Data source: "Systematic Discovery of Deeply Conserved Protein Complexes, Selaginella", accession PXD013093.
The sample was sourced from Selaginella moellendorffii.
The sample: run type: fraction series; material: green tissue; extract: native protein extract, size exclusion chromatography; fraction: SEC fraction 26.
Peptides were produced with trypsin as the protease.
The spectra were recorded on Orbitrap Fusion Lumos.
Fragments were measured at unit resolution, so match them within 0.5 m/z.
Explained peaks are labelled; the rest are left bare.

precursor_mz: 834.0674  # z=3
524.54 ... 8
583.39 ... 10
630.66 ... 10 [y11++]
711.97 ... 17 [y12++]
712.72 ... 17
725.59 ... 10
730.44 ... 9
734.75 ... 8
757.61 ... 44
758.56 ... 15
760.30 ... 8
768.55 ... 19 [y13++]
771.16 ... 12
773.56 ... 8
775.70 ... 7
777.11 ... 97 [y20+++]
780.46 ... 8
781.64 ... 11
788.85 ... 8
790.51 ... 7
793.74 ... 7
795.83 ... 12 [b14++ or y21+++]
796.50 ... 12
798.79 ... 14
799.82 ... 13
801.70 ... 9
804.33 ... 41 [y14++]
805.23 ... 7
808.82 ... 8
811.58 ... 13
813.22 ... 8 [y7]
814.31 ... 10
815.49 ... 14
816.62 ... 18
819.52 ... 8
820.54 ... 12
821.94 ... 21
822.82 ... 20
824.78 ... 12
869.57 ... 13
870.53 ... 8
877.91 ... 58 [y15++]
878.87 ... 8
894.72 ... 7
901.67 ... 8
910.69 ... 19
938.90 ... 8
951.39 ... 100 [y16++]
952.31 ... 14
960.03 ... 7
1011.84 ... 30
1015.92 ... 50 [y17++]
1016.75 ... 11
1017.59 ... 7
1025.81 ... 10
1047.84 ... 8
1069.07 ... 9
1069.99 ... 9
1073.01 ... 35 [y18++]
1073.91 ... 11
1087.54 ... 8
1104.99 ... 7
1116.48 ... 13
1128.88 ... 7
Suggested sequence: DGPSNEFFAIYLVHPDGSELHR
Probability: 99%
Also possible: none in contention
Modifications: none
Calculated mass: 2499.1819 Da
Precursor error: -0.6 ppm
Share of listed intensity explained: 42%
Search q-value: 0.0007
Protein: Dipeptidylpeptidase IV N-terminal domain-containing protein (SELMODRAFT_121622, D8SPD4)
Neutral mass: 2499.180 Da
Stretches of unproven order: D1-G2, P3-S4, L12-P15, D16-R22